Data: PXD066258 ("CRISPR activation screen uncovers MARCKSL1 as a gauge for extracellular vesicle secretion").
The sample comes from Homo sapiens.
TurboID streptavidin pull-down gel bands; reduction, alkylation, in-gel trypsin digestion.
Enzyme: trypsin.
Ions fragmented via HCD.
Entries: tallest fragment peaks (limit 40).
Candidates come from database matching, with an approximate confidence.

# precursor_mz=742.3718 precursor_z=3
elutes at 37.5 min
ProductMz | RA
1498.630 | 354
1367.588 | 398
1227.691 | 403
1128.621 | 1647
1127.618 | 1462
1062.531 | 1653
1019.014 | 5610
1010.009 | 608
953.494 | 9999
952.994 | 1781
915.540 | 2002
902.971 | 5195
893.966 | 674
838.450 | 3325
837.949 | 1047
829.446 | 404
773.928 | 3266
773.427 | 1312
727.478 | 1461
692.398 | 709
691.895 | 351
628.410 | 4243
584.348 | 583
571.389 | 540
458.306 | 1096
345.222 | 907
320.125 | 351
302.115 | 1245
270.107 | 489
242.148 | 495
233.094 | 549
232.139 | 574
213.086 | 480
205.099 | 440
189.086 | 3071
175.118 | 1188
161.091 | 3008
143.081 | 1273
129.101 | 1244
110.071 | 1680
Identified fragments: a2 = 161.091, y1 = 175.118, b2 = 189.086, int MT-CO = 205.099, int PD = 213.086, y2 = 232.139, int MT = 233.094, int PDG = 270.107, b3-H2O = 302.115, b3 = 320.125, y3 = 345.222, y4 = 458.306, y5 = 571.389, y6 = 628.410, y13^2 = 691.895, y13^2 isotope = 692.398, y7 = 727.478, y14^2 = 773.427, y14^2 isotope = 773.928, y15^2 = 837.949, y15^2 isotope = 838.450, y9 = 915.540, y17^2 = 952.994, y17^2 isotope = 953.494, y11 = 1127.618, y11 isotope = 1128.621
Proposed peptides:
* TSMTEEYRVPDGMVGLIIGR via the M+1 peak: fair